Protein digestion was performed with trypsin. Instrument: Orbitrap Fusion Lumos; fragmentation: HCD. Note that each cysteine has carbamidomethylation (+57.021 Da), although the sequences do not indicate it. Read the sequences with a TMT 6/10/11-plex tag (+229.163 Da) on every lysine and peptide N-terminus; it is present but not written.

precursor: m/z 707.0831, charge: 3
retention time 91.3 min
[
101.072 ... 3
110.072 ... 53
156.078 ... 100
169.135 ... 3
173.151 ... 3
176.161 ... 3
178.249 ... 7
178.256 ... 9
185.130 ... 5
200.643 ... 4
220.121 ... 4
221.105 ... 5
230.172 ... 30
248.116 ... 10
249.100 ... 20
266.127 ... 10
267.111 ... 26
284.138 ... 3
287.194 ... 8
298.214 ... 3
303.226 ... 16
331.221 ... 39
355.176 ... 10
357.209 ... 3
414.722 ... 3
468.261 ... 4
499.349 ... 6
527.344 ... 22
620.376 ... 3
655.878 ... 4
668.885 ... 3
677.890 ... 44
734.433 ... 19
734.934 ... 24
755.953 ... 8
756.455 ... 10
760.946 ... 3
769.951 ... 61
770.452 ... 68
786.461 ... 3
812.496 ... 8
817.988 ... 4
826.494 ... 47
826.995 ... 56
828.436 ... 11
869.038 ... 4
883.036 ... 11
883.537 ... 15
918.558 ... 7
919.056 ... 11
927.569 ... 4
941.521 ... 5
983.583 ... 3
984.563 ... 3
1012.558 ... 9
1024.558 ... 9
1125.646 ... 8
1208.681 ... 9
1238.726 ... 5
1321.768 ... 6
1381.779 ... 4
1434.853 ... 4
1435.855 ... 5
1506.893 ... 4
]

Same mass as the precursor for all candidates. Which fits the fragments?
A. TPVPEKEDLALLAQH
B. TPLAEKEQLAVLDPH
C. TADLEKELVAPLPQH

Answer: A

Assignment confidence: near certain, 99%
What each peak is: [(156.078, "y1"), (284.138, "y2"), (355.176, "y3"), (468.261, "y4"), (331.221, "b1"), (527.344, "b3"), (620.376, "b7(2+)"), (677.890, "b8(2+)"), (734.433, "b9(2+)"), (769.951, "b10(2+)"), (826.494, "b11(2+)"), (883.036, "b12(2+)"), (918.558, "b13(2+)"), (266.127, "y2-H2O"), (267.111, "y2-NH3"), (668.885, "b8-H2O(2+)"), (760.946, "b10-H2O(2+)"), (817.988, "b11-NH3(2+)"), (303.226, "a1"), (499.349, "a3"), (185.130, "internal LA"), (298.214, "internal LAL"), (828.436, "internal PEKED"), (941.521, "internal PEKEDL"), (101.072, "imm(Q)"), (110.072, "imm(H)"), (230.172, "cleaved tag"), (734.934, "b9(2+)+i"), (770.452, "b10(2+)+i"), (826.995, "b11(2+)+i"), (883.537, "b12(2+)+i"), (919.056, "b13(2+)+i")]